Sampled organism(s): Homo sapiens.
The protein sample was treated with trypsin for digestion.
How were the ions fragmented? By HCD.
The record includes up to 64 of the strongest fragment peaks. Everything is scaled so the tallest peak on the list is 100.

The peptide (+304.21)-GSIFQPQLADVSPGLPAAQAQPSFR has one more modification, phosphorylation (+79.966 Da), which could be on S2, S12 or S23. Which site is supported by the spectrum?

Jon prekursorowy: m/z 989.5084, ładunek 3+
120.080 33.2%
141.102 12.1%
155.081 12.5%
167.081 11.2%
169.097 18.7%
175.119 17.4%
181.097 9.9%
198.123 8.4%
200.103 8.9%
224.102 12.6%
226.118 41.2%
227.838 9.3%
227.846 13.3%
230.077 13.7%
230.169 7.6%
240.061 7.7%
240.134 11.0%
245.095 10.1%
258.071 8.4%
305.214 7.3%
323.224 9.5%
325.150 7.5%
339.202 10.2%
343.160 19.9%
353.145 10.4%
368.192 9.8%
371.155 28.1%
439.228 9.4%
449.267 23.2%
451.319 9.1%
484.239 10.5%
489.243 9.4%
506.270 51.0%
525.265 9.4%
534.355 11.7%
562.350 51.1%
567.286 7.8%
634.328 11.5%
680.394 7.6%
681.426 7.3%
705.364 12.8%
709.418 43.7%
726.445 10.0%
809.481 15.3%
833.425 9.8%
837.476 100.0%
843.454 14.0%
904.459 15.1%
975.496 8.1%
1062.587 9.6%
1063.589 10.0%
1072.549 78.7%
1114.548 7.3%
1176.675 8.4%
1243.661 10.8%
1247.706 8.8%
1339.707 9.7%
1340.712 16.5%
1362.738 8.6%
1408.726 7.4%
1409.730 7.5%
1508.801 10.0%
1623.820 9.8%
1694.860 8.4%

Compatible with b3 at 562.350, b4 at 709.418 and b5 at 837.476: S12. Not compatible: S2. Agreement with y4 at 506.270, y8 at 904.459 and y10 at 1072.549 is found for S12 but not for S23. Assigned site S12: (+304.21)-GSIFQPQLADVS(+79.97)PGLPAAQAQPSFR.

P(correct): 99%
Assignments: 175.12 y1 | 506.27 y4 | 634.33 y5 | 705.36 y6 | 833.43 y7 | 904.46 y8 | 975.50 y9 | 1072.55 y10 | 1339.71 y13 | 449.27 b2 | 562.35 b3 | 709.42 b4 | 837.48 b5 | 1062.59 b7 | 489.24 y4-17 | 1408.73 y14-98 | 534.36 a3 | 681.43 a4 | 809.48 a5 | 141.10 int PA-28 | 155.08 int PG | 169.10 int PA | 198.12 int QP-28 | 200.10 int AQ | 226.12 int QP | 240.13 int PAA | 339.20 int PQL | 368.19 int PAAQ | 439.23 int PAAQA | 525.27 int PQLAD | 567.29 int PAAQAQ | 120.08 imm. F | 305.21 intact tag | 1063.59 b7+i | 1409.73 y14-98+i